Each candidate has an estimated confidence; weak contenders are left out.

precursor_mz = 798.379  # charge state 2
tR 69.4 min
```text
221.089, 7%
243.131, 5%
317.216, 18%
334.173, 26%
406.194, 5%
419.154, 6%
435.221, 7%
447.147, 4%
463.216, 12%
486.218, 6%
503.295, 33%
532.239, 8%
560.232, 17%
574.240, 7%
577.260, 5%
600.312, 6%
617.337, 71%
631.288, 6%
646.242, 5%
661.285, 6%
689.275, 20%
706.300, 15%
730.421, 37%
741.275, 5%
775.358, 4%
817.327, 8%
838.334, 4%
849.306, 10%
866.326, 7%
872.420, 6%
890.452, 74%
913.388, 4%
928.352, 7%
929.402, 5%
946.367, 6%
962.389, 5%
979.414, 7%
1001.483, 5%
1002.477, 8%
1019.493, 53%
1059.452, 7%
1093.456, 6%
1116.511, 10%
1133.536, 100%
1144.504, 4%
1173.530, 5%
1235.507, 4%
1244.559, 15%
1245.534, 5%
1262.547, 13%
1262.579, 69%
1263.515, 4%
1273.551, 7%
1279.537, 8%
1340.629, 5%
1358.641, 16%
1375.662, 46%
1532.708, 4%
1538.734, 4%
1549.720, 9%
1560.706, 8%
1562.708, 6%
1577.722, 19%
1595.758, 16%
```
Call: GYLENEC[Carbamidomethyl]INWLGK (0.99)
Mods: carbamidomethylation on C7
Molecular formula: C71H106N18O22S
Monoisotopic mass: 1594.7450 Da
Intensity explained: 78%
What each peak is: b2+ = 221.089 | internal LE = 243.131 | y3+ = 317.216 | b3+ = 334.173 | internal YLE = 406.194 | a4+ = 435.221 | b4+ = 463.216 | internal LENE = 486.218 | y4+ = 503.295 | b5-NH3+ = 560.232 | internal C[Carbamidomethyl]INW = 574.240 | b5+ = 577.260 | y5-NH3+ = 600.312 | y5+ = 617.337 | b6-NH3+ = 689.275 | b6+ = 706.300 | y6+ = 730.421 | a7+ = 838.334 | b7-NH3+ = 849.306 | b7+ = 866.326 | y7+ = 890.452 | b8-NH3+ = 962.389 | b8+ = 979.414 | y8-H2O+ = 1001.483 | y8+ = 1019.493 | b9+ = 1093.456 | y9-NH3+ = 1116.511 | y9+ = 1133.536 | y10-H2O+ = 1244.559 | y10+ = 1262.579 | b10+ = 1279.537 | y11-NH3+ = 1358.641 | y11+ = 1375.662 | y12+ = 1538.734

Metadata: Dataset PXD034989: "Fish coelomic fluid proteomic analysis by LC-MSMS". The protein sample was treated with trypsin for digestion. What were the spectra measured on? timsTOF Pro.